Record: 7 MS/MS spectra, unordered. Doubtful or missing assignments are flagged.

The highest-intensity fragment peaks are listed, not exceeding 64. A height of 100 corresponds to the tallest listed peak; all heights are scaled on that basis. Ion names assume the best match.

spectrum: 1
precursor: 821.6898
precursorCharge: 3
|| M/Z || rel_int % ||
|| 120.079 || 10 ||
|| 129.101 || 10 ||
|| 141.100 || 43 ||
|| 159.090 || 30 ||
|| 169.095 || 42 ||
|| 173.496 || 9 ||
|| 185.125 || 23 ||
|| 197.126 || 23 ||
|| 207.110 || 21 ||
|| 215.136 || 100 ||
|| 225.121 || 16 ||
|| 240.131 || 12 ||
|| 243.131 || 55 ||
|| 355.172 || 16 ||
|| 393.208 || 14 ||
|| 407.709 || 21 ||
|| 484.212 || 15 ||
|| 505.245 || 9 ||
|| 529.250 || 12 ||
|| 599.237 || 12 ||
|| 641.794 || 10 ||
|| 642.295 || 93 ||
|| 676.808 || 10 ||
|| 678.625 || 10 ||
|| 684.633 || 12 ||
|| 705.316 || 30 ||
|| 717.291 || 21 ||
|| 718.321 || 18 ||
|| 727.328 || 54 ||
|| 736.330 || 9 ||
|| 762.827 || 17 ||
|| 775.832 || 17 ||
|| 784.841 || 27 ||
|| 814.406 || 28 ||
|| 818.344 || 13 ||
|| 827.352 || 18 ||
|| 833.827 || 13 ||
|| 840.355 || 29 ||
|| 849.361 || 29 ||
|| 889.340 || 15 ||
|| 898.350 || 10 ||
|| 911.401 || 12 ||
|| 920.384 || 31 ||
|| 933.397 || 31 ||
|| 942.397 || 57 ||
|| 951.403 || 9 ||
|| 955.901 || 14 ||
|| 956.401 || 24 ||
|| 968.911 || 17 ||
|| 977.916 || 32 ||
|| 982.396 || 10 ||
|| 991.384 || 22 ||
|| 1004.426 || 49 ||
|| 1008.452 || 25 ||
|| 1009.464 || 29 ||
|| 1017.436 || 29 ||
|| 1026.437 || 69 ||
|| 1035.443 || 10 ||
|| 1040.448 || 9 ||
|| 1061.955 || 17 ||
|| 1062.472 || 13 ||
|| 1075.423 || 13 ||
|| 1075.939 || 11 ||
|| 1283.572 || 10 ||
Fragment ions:
185.125 y(1)
814.406 y(5)
407.709 y(5)²⁺
529.250 y(7)²⁺
1283.572 y(9)
642.295 y(9)²⁺
833.827 y(12)²⁺
898.350 y(13)²⁺
991.384 y(14)²⁺
1075.423 y(16)²⁺
717.291 y(16)³⁺
243.131 b(2)
676.808 y(10)-H3PO4²⁺
727.328 y(11)-H3PO4²⁺
784.841 y(12)-H3PO4²⁺
849.361 y(13)-H3PO4²⁺
889.340 y(13)-H2O²⁺
942.397 y(14)-H3PO4²⁺
977.916 y(15)-H3PO4²⁺
1026.437 y(16)-H3PO4²⁺
1061.955 y(17)-H3PO4²⁺
225.121 b(2)-H2O
393.208 b(4)-H2O
215.136 a(2)
141.100 internal-AP-CO
169.095 internal-AP
240.131 internal-APA
355.172 internal-PAW
484.212 internal-PAWE
599.237 internal-PAWED
159.090 immonium W
1062.472 y(17)-H3PO4²⁺+i
1075.939 y(16)²⁺+i
Peptide: ELAPAWEDTS[+79.9663]PEQDNR[+10.0083]YWR[+10.0083] [firm, 98%]
Cleavages seen: 9 of 18; From protein: Microtubule-associated protein 1A (MAP1A, P78559); Order taken from the database: E1-L2, P4-A5, D8-S10, P11-E12, Q13-D14, N15-W18

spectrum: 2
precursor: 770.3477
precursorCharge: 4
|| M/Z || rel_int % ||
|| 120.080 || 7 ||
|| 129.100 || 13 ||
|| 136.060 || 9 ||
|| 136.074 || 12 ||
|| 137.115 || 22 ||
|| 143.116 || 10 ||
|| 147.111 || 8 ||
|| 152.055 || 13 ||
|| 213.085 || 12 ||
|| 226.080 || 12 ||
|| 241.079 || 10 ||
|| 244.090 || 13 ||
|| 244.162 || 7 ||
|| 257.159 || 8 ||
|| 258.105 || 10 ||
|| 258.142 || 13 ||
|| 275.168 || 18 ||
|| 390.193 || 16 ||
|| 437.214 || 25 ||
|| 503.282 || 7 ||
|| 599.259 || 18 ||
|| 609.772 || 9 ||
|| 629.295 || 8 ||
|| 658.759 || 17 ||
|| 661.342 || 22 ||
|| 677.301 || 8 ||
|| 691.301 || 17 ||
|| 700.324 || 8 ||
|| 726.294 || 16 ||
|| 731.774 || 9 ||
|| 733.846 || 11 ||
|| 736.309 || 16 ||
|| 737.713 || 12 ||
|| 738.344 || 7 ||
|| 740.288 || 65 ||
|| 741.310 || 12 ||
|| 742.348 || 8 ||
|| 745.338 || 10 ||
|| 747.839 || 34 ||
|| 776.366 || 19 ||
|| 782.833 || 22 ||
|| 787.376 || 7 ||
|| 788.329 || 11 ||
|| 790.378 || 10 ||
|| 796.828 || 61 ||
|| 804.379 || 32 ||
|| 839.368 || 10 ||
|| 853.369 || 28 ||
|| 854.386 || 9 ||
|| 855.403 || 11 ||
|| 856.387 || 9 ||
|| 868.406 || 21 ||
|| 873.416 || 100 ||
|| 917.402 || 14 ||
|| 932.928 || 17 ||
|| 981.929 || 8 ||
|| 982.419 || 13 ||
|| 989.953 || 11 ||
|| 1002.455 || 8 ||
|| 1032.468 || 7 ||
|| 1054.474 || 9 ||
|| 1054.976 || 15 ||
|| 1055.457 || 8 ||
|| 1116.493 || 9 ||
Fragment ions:
147.111 y(1)
275.168 y(2)
390.193 y(3)
503.282 y(4)
661.342 y(6)
776.366 y(7)
873.416 y(8)
437.214 y(8)²⁺
1002.455 y(9)
1116.493 y(10)
136.074 b(2)²⁺
658.759 b(10)²⁺
740.288 b(11)²⁺
796.828 b(12)²⁺
853.369 b(13)²⁺
917.402 b(14)²⁺
981.929 b(15)²⁺
129.100 y(1)-H2O
257.159 y(2)-H2O
258.142 y(2)-NH3
855.403 y(8)-H2O
856.387 y(8)-NH3
609.772 b(10)-H3PO4²⁺
691.301 b(11)-H3PO4²⁺
731.774 b(11)-NH3²⁺
747.839 b(12)-H3PO4²⁺
804.379 b(13)-H3PO4²⁺
868.406 b(14)-H3PO4²⁺
932.928 b(15)-H3PO4²⁺
989.953 b(16)-H3PO4²⁺
1054.474 b(17)-H3PO4²⁺
213.085 internal-PD
226.080 internal-EN-H2O
244.090 internal-EN
258.105 internal-QE
599.259 internal-PDGTLD
982.419 b(15)²⁺+i
1054.976 b(17)-H3PO4²⁺+i
Peptide: NRSYIDRDS[+79.9663]EYLLQENEPDGTLDQK [fair, 75%]; else NRS[+79.9663]YIDRDSEYLLQENEPDGTLDQK [speculative, 25%]
The doubt is over which residue is modified.
From protein: ATP-dependent DNA/RNA helicase DHX36 (DHX36, Q9H2U1)

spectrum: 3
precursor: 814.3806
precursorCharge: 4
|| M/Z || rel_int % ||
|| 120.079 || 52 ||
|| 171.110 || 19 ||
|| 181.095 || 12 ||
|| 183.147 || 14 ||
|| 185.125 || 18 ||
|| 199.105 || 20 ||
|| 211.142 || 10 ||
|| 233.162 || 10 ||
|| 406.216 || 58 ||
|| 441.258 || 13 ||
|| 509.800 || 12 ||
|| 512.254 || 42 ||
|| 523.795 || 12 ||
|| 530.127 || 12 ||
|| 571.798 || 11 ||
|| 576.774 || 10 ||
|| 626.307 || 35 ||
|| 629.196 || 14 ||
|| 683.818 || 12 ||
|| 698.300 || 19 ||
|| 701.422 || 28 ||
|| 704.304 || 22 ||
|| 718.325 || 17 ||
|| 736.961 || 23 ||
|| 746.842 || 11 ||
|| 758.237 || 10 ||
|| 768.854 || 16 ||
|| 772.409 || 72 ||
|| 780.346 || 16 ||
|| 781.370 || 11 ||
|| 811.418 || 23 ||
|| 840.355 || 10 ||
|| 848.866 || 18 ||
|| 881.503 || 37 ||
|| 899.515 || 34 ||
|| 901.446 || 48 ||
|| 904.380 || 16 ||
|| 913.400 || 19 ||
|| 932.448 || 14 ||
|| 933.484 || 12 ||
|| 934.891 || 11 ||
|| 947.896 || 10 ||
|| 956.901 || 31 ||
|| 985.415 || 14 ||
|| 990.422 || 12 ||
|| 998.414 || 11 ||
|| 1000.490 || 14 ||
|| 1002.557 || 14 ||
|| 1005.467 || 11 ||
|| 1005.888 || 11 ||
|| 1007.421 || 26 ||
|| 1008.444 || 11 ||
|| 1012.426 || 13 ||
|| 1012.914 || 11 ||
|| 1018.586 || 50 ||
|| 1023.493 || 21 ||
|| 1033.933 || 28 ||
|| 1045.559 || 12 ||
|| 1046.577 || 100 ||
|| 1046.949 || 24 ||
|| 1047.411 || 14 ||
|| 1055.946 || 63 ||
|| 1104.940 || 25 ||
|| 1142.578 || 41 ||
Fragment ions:
185.125 y(1)
811.418 y(6)
406.216 y(6)²⁺
1023.493 y(8)
512.254 y(8)²⁺
576.774 y(9)²⁺
626.307 y(10)²⁺
683.818 y(11)²⁺
1005.888 y(16)²⁺
1104.940 y(18)²⁺
736.961 y(18)³⁺
171.110 b(2)
701.422 b(7)
899.515 b(9)
1046.577 b(10)
523.795 b(10)²⁺
718.325 y(12)-H3PO4²⁺
768.854 y(13)-H3PO4²⁺
848.866 y(14)-H3PO4²⁺
913.400 y(15)-H3PO4²⁺
956.901 y(16)-H3PO4²⁺
1007.421 y(17)-H3PO4²⁺
1047.411 y(17)-H2O²⁺
1055.946 y(18)-H3PO4²⁺
881.503 b(9)-H2O
441.258 b(9)-H2O²⁺
1018.586 a(10)
181.095 internal-PT-H2O
183.147 internal-PL-CO
199.105 internal-PT
211.142 internal-PL
120.079 immonium F
Peptide: LGPGR[+10.0083]PLPTFPTSEC[+57.0215]TS[+79.9663]DVEPDTR[+10.0083]EMVR[+10.0083] [good, 90%]; else LGPGR[+10.0083]PLPTFPTSEC[+57.0215]T[+79.9663]SDVEPDTR[+10.0083]EMVR[+10.0083] [speculative, 5%]
The doubt is over which residue is modified.
Cleavages seen: 11 of 27; From protein: ATP-dependent RNA helicase DDX54 (DDX54, Q8TDD1); Order taken from the database: L1-G2, P3-L7, P8-T9, P11-T12, S13-S17, P21-D22, T23-V27

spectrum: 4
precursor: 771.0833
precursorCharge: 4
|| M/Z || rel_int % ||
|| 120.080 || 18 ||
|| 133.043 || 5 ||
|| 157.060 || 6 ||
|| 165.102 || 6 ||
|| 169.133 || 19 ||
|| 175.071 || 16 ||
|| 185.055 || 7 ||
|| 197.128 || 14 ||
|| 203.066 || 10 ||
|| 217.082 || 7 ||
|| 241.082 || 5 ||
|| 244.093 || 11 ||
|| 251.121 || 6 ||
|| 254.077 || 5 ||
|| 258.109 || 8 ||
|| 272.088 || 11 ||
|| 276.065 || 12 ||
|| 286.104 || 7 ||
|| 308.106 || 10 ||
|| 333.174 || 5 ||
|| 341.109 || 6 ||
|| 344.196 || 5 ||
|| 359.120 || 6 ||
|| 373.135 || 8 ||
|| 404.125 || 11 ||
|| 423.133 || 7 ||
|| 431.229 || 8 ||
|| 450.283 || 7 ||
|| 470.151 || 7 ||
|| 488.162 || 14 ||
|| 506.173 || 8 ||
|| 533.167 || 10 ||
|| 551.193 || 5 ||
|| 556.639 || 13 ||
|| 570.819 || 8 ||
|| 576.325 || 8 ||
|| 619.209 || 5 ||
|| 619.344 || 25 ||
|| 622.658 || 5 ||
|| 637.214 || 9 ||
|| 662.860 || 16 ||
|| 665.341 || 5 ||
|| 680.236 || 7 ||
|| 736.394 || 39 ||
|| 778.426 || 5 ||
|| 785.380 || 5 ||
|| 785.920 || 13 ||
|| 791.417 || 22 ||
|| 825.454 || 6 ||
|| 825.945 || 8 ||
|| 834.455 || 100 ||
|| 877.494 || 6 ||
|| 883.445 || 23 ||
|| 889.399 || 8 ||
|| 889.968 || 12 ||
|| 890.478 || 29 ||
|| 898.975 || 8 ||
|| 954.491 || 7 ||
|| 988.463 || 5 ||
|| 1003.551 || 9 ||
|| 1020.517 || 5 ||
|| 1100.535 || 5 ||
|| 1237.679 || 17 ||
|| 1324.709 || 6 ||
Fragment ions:
450.283 y(3)
889.399 y(7)
988.463 y(8)
785.380 y(13)²⁺
883.445 y(15)²⁺
203.066 b(2)
506.173 b(5)
637.214 b(6)
576.325 y(5)-H3PO4
791.417 y(7)-H3PO4
890.478 y(8)-H3PO4
570.819 y(10)-H3PO4²⁺
1237.679 y(11)-H3PO4
619.344 y(11)-H3PO4²⁺
1324.709 y(12)-H3PO4
662.860 y(12)-H3PO4²⁺
736.394 y(13)-H3PO4²⁺
834.455 y(15)-H3PO4²⁺
898.975 y(16)-H3PO4²⁺
1020.517 y(18)-H3PO4²⁺
1100.535 y(19)-H3PO4²⁺
185.055 b(2)-H2O
272.088 b(3)-H2O
359.120 b(4)-H2O
488.162 b(5)-H2O
619.209 b(6)-H2O
175.071 a(2)
169.133 internal-PV-CO
197.128 internal-PV
217.082 internal-SE
244.093 internal-DQ
258.109 internal-QE
276.065 internal-C[+57.0215]D
308.106 internal-FC[+57.0215]
344.196 internal-PVF
373.135 internal-DQE
404.125 internal-C[+57.0215]DQ
423.133 internal-FC[+57.0215]D
431.229 internal-PVFS
533.167 internal-C[+57.0215]DQE
551.193 internal-FC[+57.0215]DQ
665.341 internal-PVFSPH
120.080 immonium F
133.043 immonium C(cam)
Peptide: DSSSEMFC[+57.0215]DQEPVFSPHLVSQGS[+79.9663]FRK [good, 90%]; else DSSSEMFC[+57.0215]DQEPVFSPHLVS[+79.9663]QGSFRK [speculative, 10%]
The doubt is over which residue is modified.
Cleavages seen: 8 of 25; From protein: Protein Jade-3 (JADE3, Q92613); Order taken from the database: D1-S2, S3-E5, F7-E11, P12-V13, F14-L18, S20-S23, F24-K26

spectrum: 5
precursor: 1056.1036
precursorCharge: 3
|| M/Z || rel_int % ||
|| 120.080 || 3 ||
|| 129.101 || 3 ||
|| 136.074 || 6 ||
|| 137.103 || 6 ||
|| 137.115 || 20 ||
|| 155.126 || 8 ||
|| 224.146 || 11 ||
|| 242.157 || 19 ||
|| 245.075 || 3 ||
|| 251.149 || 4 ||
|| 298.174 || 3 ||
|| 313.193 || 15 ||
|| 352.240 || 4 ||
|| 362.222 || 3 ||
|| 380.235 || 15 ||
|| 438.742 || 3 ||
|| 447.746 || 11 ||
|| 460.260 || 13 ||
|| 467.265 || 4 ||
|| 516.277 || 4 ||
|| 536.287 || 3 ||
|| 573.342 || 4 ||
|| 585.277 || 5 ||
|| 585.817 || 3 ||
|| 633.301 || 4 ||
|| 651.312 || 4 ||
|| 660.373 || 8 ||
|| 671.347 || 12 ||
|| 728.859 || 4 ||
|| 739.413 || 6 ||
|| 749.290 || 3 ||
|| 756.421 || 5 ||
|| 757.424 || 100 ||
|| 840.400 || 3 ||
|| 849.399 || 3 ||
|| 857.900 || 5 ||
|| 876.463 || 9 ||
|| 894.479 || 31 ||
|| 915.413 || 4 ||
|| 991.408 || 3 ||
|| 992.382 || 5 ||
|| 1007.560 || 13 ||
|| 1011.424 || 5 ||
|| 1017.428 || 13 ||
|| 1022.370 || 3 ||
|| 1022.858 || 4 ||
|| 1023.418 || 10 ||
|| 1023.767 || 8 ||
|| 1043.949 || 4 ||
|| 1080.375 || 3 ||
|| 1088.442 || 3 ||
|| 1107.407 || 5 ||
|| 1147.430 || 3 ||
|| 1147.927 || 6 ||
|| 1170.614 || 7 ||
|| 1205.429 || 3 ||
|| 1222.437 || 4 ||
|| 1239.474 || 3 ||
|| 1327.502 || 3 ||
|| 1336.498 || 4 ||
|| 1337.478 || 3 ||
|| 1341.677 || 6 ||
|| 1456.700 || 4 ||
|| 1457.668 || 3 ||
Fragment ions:
155.126 y(1)
242.157 y(2)
313.193 y(3)
460.260 y(4)
573.342 y(5)
660.373 y(6)
757.424 y(7)
894.479 y(8)
447.746 y(8)²⁺
1007.560 y(9)
1170.614 y(10)
585.817 y(10)²⁺
1341.677 y(12)
671.347 y(12)²⁺
1456.700 y(13)
728.859 y(13)²⁺
857.900 y(15)²⁺
915.413 y(16)²⁺
224.146 b(2)
380.235 b(4)
467.265 b(5)
749.290 b(7)
992.382 b(9)
1107.407 b(10)
1222.437 b(11)
1080.375 b(19)²⁺
1205.429 b(21)²⁺
137.115 y(1)-H2O
739.413 y(7)-H2O
876.463 y(8)-H2O
438.742 y(8)-H2O²⁺
849.399 y(15)-NH3²⁺
362.222 b(4)-H2O
536.287 b(6)-H3PO4
651.312 b(7)-H3PO4
1239.474 b(12)-H3PO4
352.240 a(4)
1023.418 parent-H3PO4³⁺
245.075 internal-ED
251.149 internal-LH
298.174 internal-PSL
516.277 internal-PSLFA
120.080 immonium F
136.074 immonium Y
1023.767 parent-H3PO4³⁺+i
Peptide: K[+8.0142]SGVSS[+79.9663]DNEDDDDEEDGNYLHPSLFASK[+8.0142] [good, 85%]; else K[+8.0142]SGVS[+79.9663]SDNEDDDDEEDGNYLHPSLFASK[+8.0142] [speculative, 10%]
The doubt is over which residue is modified.
Cleavages seen: 21 of 27; From protein: Splicing factor, suppressor of white-apricot homolog (SFSWAP, Q12872); Order taken from the database: K1-S2, G3-V4, S6-D7, N8-E9, G17-N18

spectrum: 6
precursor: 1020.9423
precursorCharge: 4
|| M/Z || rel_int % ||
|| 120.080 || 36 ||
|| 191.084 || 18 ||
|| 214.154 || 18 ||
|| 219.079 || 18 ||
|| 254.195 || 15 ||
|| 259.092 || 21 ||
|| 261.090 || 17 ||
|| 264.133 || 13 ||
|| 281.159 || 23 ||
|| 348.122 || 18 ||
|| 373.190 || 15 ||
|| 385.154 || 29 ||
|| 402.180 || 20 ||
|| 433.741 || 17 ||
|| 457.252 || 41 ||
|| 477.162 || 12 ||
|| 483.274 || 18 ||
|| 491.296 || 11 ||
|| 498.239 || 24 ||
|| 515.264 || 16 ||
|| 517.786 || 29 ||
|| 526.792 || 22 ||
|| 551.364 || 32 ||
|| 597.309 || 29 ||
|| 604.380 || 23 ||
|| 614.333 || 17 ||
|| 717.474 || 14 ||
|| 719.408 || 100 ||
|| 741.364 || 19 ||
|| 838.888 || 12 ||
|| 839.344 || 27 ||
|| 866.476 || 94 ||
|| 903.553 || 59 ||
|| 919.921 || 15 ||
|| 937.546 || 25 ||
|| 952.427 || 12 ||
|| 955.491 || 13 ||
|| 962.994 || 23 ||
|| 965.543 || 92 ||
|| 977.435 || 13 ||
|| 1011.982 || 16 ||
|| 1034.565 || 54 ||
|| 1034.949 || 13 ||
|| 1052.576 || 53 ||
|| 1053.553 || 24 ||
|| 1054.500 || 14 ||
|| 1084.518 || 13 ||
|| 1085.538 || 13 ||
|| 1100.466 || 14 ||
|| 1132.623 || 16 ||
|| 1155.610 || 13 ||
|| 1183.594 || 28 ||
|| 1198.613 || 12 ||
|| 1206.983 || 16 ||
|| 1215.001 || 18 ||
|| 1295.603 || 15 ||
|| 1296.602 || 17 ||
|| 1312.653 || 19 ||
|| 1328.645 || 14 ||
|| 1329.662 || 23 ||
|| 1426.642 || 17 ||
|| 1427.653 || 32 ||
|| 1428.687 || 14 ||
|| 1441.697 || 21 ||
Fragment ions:
254.195 y(2)
551.364 y(5)
717.474 y(6)
903.553 y(7)
1132.623 y(9)
281.159 b(2)
491.296 b(4)
604.380 b(5)
719.408 b(6)
866.476 b(7)
433.741 b(7)²⁺
965.543 b(8)
483.274 b(8)²⁺
1052.576 b(9)
526.792 b(9)²⁺
1312.653 b(11)
1441.697 b(12)
919.921 y(15)-H3PO4²⁺
977.435 y(16)-H3PO4²⁺
1034.949 y(17)-H3PO4²⁺
1100.466 y(18)-H3PO4²⁺
1215.001 y(20)-H3PO4²⁺
264.133 b(2)-NH3
1034.565 b(9)-H2O
517.786 b(9)-H2O²⁺
937.546 a(8)
191.084 internal-SM-CO
219.079 internal-SM
259.092 internal-EE
261.090 internal-ME
348.122 internal-SME
477.162 internal-SMEE
120.080 immonium F
Peptide: NR[+10.0083]PLLDFVSMEELNDMDDYDS[+79.9663]EDDNDWR[+10.0083]PTVVK[+8.0142] [firm, 99%]
Cleavages seen: 14 of 32; From protein: PHD finger protein 14 (PHF14, O94880); Order taken from the database: N1-R2, P3-L4, M10-E11, L13-D24, N25-D26, P29-V31, V32-K33

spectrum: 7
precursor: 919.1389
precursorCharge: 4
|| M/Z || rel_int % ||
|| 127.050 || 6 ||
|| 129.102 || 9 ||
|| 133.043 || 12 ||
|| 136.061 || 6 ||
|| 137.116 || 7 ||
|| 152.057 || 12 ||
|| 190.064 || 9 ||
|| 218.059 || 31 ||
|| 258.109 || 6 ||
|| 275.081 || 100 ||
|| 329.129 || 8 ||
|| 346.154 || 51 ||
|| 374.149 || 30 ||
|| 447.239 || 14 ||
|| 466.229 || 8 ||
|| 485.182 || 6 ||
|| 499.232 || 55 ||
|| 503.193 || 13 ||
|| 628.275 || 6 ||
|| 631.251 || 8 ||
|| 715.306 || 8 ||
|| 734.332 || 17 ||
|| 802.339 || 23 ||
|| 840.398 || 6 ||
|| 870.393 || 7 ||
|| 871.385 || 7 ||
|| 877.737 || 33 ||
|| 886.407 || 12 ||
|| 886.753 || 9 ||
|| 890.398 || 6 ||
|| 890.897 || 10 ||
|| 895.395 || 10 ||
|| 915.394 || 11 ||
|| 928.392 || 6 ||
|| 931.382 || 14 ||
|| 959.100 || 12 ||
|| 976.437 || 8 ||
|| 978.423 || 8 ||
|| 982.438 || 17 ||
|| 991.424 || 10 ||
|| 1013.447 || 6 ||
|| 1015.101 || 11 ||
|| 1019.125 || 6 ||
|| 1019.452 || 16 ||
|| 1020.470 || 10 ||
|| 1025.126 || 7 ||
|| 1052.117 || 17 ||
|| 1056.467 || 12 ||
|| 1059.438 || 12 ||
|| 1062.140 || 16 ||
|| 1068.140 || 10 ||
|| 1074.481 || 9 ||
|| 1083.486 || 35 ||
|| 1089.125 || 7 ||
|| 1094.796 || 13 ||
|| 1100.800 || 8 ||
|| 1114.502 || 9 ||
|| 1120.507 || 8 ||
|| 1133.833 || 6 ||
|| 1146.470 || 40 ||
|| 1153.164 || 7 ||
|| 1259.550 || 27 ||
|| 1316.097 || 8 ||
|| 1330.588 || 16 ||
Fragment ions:
499.232 y(4)
628.275 y(5)
715.306 y(6)
802.339 y(7)
931.382 y(8)
1059.438 y(9)
1146.470 y(10)
1259.550 y(11)
1330.588 y(12)
734.332 y(13)²⁺
978.423 y(18)²⁺
1083.486 y(20)²⁺
1316.097 y(24)²⁺
877.737 y(24)³⁺
991.424 y(27)³⁺
1015.101 y(28)³⁺
1100.800 y(30)³⁺
1133.833 y(31)³⁺
218.059 b(2)
275.081 b(3)
374.149 b(4)
503.193 b(5)
631.251 b(6)
1074.481 y(20)-H2O²⁺
485.182 b(5)-H2O
133.043 a(1)
190.064 a(2)
346.154 a(4)
258.109 internal-EQ
466.229 internal-PR[+10.0083]SD
Peptide: C[+57.0215]GGVEQASSS[+79.9663]PR[+10.0083]SDPLGSTQDHALSQESSEPGC[+57.0215]R[+10.0083] [tentative, 60%]; else C[+57.0215]GGVEQAS[+79.9663]SSPR[+10.0083]SDPLGSTQDHALSQESSEPGC[+57.0215]R[+10.0083] [speculative, 15%]; else C[+57.0215]GGVEQASS[+79.9663]SPR[+10.0083]SDPLGSTQDHALSQESSEPGC[+57.0215]R[+10.0083] [speculative, 15%]
The doubt is over which residue is modified.
From protein: Zinc finger MYM-type protein 4 (ZMYM4, Q5VZL5)

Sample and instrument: Source organism: Homo sapiens. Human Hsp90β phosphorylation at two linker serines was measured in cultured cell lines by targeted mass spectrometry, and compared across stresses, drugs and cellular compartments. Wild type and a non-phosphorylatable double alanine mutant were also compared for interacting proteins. The instrument used was Orbitrap Fusion.